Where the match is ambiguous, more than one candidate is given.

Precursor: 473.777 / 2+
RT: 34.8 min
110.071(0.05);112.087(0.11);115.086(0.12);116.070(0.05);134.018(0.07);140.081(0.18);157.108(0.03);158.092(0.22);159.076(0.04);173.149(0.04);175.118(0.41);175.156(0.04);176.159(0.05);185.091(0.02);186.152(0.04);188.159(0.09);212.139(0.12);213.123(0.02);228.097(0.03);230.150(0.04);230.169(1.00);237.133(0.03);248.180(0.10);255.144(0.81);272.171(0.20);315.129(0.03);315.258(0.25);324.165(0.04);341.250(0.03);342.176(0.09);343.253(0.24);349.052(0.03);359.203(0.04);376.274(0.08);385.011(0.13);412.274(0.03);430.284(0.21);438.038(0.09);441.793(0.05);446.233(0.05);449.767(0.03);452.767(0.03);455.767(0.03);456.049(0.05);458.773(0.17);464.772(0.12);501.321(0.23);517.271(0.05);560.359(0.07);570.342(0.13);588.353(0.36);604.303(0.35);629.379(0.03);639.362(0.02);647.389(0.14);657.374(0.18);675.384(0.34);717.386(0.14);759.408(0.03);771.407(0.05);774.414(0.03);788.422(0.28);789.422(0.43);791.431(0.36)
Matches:
1) [TMT6plex]-ISASSPR, 0.95
Modified residues: a TMT 6/10/11-plex tag on the N-terminus
Molecular formula: C37[13C]4H72N11[15N]O13
Monoisotopic mass: 945.5446 Da
Share of listed intensity explained: 64%
Fragment matches:
ion	m/z
cleaved tag	230.169
y2-NH3	255.144
y1	175.118
b4	588.353
y6	604.303
b5	675.384
a1	315.258
b1	343.253
b3	501.321
y1-NH3	158.092
b2	430.284
y2	272.171
b5-H2O	657.374
a5	647.389
b4-H2O	570.342
precursor-H2O^2+	464.772
imm(R-NH3)	112.087
y3-NH3	342.176
a4	560.359
y5	517.271
y4	446.233
y3	359.203
SA internal	159.076
y1-H2O	157.108
b2-H2O	412.274
SP internal	185.091

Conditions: Origin (species): Mus musculus. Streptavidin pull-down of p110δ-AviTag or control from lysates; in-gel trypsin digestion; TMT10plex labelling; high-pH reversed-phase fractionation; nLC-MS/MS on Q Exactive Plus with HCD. Conditions of this sample: material: CD4+ T cell blasts; extract: streptavidin affinity purification; mixed: p110δ-AviTag vs control pull-down, unstimulated vs TCR-stimulated. Proteolytic enzyme: trypsin. For these measurements the instrument was Q Exactive Plus and fragmentation was done by HCD.